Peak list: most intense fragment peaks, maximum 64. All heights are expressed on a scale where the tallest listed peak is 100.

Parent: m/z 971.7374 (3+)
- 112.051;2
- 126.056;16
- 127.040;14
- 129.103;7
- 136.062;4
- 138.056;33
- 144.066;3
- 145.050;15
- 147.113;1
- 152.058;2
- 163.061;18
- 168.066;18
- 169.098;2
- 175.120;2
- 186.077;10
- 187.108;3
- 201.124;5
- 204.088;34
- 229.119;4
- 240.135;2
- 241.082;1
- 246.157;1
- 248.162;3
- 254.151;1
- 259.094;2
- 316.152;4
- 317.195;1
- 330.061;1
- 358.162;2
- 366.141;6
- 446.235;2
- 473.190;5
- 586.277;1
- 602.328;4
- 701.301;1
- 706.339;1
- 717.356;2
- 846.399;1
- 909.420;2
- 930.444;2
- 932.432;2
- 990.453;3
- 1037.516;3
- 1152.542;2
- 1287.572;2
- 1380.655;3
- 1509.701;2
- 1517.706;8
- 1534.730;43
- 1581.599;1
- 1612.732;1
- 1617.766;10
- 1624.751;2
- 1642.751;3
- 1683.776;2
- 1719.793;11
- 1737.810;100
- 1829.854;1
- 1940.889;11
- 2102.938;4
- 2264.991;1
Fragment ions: 129.10 -> y1-18, 138.06 -> HexNAc fragment, 144.07 -> HexNAc fragment, 147.11 -> y1, 168.07 -> HexNAc-2H2O, 186.08 -> HexNAc-H2O, 201.12 -> a2, 204.09 -> HexNAc, 229.12 -> b2, 248.16 -> y2, 358.16 -> b3, 366.14 -> HexHexNAc, 473.19 -> b4, 586.28 -> b5, 701.30 -> b6, 706.34 -> y6, 930.44 -> b8, 932.43 -> y8-17, 1287.57 -> b11, 1534.73 -> Y0, 1737.81 -> Y1, 1940.89 -> Y2, 2102.94 -> Y3, 2264.99 -> Y4
Best match: DLEDLDKTNN[Glycan:HexNAc2Hex6]ETK (probable, 90%)
Mods: an N-glycan of composition HexNAc2Hex6 on N10
Precursor mass error: -0.4 ppm
Explained intensity: 67%
Backbone bonds with an ion: 9 of 12
Protein: Hypoxia up-regulated protein 1 (A0A913X5J7)
Position in protein: 871-883
Neutral mass: 2912.190 Da
Stretches of unproven order: D1-L2, N9-E11

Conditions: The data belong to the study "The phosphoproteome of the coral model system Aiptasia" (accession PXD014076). The specimen is from Exaiptasia diaphana. Sample details: material: whole anemones; extract: TiO2 phosphopeptide enrichment after high pH fractionation. Proteolysis: trypsin. These are deconvoluted peaks, so an ion of higher charge, the precursor included, can appear at its 1+ m/z.